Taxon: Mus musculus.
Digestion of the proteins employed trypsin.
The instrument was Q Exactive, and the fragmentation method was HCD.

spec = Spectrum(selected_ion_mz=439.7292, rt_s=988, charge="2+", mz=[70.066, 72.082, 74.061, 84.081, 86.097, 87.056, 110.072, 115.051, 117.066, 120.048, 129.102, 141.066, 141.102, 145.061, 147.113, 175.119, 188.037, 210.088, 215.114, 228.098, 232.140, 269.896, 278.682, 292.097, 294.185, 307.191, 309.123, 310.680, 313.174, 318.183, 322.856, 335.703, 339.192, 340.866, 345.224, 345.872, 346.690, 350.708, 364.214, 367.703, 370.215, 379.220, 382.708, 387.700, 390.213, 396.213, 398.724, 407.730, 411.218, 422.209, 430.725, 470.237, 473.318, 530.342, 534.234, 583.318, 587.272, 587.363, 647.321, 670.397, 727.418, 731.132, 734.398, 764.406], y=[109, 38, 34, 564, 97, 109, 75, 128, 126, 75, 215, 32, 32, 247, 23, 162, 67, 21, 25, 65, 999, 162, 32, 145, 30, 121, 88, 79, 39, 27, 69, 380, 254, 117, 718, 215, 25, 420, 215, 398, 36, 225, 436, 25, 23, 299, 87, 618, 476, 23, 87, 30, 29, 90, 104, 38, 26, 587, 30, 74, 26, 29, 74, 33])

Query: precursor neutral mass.
A neutral mass of 877.444 Da follows from (m/z − 1.00728) × 2.

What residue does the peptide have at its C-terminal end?
R, that is, arginine.

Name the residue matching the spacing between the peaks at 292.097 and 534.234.
Difference 242.137, in line with lysine (K) with a diglycine remnant of ubiquitin (residue mass 242.138).

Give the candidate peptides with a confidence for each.
SGM(+15.99)K(+114.04)IGR - 99%

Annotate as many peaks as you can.
L/I immonium 86.097
a2 117.066
b2 145.061
y1 175.119
y2-NH3 215.114
b3-CH4SO 228.098
y2 232.140
b3 292.097
y4++ 294.185
y5-CH4SO++ 335.703
y3 345.224
y6-CH4SO++ 364.214
y5++ 367.703
y6-NH3++ 387.700
y6++ 396.213
p-CH4SO++ 407.730
p-H2O++ 430.725
b4-CH4SO 470.237
b4 534.234
b5-CH4SO 583.318
y4 587.363
b5 647.321
y5-CH4SO 670.397
y6-CH4SO 727.418
y5 734.398